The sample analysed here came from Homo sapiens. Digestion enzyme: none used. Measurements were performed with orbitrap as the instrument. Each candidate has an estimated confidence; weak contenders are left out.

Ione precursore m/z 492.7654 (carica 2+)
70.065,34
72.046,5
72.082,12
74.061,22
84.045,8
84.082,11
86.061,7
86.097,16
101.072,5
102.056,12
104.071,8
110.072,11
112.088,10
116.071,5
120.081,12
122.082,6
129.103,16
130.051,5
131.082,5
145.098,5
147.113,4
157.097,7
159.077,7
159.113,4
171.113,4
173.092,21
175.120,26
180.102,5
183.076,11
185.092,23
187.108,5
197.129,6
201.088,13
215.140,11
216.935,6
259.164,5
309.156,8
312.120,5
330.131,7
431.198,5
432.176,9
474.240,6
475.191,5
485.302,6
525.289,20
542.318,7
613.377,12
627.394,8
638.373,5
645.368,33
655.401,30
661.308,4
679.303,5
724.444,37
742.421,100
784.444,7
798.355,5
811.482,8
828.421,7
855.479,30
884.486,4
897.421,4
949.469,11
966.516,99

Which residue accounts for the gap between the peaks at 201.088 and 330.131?
Gap of 129.043 observed, consistent with residue mass 129.043 for glutamate (E).

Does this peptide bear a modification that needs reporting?
No, nothing to report.

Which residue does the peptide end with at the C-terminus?
Arginine, symbol R.

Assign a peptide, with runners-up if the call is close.
EAELGGPRR
Reliability: 99%

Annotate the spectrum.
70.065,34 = P immonium
72.046,5 = none
72.082,12 = none
74.061,22 = none
84.045,8 = E-H2O immonium
84.082,11 = none
86.061,7 = none
86.097,16 = L/I immonium
101.072,5 = none
102.056,12 = a1
104.071,8 = none
110.072,11 = none
112.088,10 = R-NH3 immonium
116.071,5 = none
120.081,12 = none
122.082,6 = none
129.103,16 = none
130.051,5 = none
131.082,5 = none
145.098,5 = none
147.113,4 = none
157.097,7 = none
159.077,7 = none
159.113,4 = none
171.113,4 = none
173.092,21 = a2
175.120,26 = y1
180.102,5 = none
183.076,11 = b2-H2O
185.092,23 = none
187.108,5 = none
197.129,6 = none
201.088,13 = b2
215.140,11 = none
216.935,6 = none
259.164,5 = none
309.156,8 = none
312.120,5 = b3-H2O
330.131,7 = b3
431.198,5 = none
432.176,9 = none
474.240,6 = none
475.191,5 = none
485.302,6 = none
525.289,20 = y5-NH3
542.318,7 = y5
613.377,12 = none
627.394,8 = none
638.373,5 = y6-NH3
645.368,33 = none
655.401,30 = y6
661.308,4 = none
679.303,5 = none
724.444,37 = none
742.421,100 = none
784.444,7 = y7
798.355,5 = none
811.482,8 = none
828.421,7 = none
855.479,30 = y8
884.486,4 = none
897.421,4 = none
949.469,11 = none
966.516,99 = none

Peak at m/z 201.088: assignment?
m/z 201.088 represents b2, namely the first 2 residues (EA), charge 1+.

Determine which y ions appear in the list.
y1, y5, y6, y7 and y8.

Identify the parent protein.
Required for excision 1-B domain-containing protein (REX1BD, Q96EN9), residues 122 to 130.

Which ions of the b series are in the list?
b2 and b3.